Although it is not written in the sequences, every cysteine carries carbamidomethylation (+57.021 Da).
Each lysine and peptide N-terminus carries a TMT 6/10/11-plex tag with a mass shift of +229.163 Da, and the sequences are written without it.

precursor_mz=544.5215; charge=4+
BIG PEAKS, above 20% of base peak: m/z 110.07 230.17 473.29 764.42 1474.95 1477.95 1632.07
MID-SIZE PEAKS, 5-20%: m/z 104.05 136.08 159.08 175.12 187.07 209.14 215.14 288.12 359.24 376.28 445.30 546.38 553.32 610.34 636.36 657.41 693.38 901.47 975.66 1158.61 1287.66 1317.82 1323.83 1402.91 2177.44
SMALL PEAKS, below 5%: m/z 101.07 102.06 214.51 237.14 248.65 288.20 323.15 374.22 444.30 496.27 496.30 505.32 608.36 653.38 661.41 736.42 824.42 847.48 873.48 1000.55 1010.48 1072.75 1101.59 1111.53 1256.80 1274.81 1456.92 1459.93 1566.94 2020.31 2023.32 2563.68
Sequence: SGVYQHVTGEM[Oxidation]MGGHAIR - 0.50 / SGVYQHVTGEMM[Oxidation]GGHAIR - 0.45
Annotation (best match):
| m/z | ion |
|---|---|
| 110.07 | Imm-H |
| 230.17 | tag ion |
| 764.42 | b5+ |
| 473.29 | b3+ |
| 610.34 | y6+ |
| 901.47 | b6+ |
| 636.36 | b4+ |
| 175.12 | y1+ |
| 136.08 | Imm-Y |
| 359.24 | y3+ |
| 1287.66 | b10+ |
| 445.30 | a3+ |
| 553.32 | y5+ |
| 1158.61 | b9+ |
| 104.05 | Imm-M |
| 288.12 | TGE internal |
| 374.22 | b2+ |
| 496.30 | y4+ |
| 101.07 | Imm-Q |
| 1111.53 | y11-CH4SO+ |
| 1000.55 | b7+ |
| 102.06 | Imm-E |
| 824.42 | y8-CH4SO+ |
| 288.20 | y2+ |
| 736.42 | a5+ |
| 1010.48 | y10-CH4SO+ |
| 608.36 | a4+ |
| 248.65 | y4++ |
| 873.48 | a6+ |
| 1101.59 | b8+ |
| 323.15 | GGHA internal |

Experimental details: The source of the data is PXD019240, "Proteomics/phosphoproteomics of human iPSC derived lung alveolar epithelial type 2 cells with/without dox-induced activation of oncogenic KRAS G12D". Organism(s): Homo sapiens. Sample details: strain: iPSC line with NKX2-1 GFP and SFTPC tdTomato reporters; material: iPSC-derived alveolar epithelial type 2 cells; genotype: doxycycline-inducible KRAS G12D in AAVS1; extract: whole proteome; tmt mix: doxycycline vs vehicle. Digestion enzyme: trypsin. The peptides were measured on Q Exactive HF-X. Charge deconvolution was applied to those fragments whose charge was readable.